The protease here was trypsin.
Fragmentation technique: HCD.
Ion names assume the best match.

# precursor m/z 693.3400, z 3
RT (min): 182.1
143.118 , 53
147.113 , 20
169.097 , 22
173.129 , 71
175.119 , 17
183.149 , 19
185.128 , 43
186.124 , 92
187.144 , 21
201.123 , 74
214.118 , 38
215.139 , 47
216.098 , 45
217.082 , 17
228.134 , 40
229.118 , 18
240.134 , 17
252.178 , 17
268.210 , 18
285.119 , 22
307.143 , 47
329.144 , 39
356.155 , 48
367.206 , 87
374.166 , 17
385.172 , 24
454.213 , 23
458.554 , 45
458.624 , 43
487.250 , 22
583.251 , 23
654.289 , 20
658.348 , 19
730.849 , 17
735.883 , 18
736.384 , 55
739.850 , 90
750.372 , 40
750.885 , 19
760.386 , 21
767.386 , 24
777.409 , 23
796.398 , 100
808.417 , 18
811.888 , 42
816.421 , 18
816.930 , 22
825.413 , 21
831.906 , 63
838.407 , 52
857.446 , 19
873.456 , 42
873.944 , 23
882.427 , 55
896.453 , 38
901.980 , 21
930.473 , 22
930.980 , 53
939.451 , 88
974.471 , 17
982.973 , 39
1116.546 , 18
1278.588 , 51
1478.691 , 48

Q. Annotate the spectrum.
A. y1 (147.11); y2 (307.14); y3 (454.21); y4 (583.25); y5 (654.29); y6 (767.39); y7 (838.41); y8 (939.45); y11 (1278.59); y13 (1478.69); y13²⁺ (739.85); y14²⁺ (796.40); y15²⁺ (831.91); y16²⁺ (882.43); y18²⁺ (982.97); b2 (201.12); b5 (487.25); y13-H2O²⁺ (730.85); y18-NH3²⁺ (974.47); a2 (173.13); int(AI) (185.13); int(NT) (216.10); int(SNTA) (374.17)

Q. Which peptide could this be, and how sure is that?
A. ISNTAISISDHTALAQ(+0.98)FC(+57.02)K (strong)

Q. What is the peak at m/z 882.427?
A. m/z 882.427 is due to y16²⁺, that is, the last 16 residues (TAISISDHTALAQFCK), charge 2+.

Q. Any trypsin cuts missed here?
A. No, none.

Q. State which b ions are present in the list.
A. b2 and b5.

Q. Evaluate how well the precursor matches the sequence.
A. The calculated m/z comes out at 693.3456, for an error of -8.1 ppm.